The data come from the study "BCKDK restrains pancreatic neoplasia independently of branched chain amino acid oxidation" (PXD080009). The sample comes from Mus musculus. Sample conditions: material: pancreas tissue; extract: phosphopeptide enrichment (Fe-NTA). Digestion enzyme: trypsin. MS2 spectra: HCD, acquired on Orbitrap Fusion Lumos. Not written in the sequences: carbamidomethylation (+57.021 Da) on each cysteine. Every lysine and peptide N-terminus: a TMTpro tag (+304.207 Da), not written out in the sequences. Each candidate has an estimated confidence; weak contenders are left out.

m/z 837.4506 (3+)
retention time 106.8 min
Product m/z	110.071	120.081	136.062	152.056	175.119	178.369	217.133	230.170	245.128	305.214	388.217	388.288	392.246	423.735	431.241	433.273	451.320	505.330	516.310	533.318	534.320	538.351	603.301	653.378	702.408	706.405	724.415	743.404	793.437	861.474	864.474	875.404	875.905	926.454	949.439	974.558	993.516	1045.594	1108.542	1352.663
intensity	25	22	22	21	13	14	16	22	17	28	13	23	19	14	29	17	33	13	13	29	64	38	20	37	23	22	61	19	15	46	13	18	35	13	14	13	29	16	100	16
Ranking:
- SISNSAEDPFIAIHADSK, probability 0.99
Calculated monoisotopic mass: 2509.3310 Da
Mass error: -0.4 ppm
Intensity explained: 60%
Backbone bonds with an ion: 15 of 17
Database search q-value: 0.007
Annotation: 1108.54 (b8), 724.42 (y4), 861.47 (y5), 538.35 (y2), 653.38 (y3), 451.32 (y1), 431.24 (y5^2), 993.52 (b7), 305.21 (tag ion), 110.07 (Imm-H), 706.41 (b4), 120.08 (Imm-F), 392.25 (b1), 245.13 (internal-PF), 1045.59 (y7), 217.13 (internal-PF-CO), 1352.66 (b10), 793.44 (b5), 864.47 (b6), 974.56 (y6), 505.33 (b2)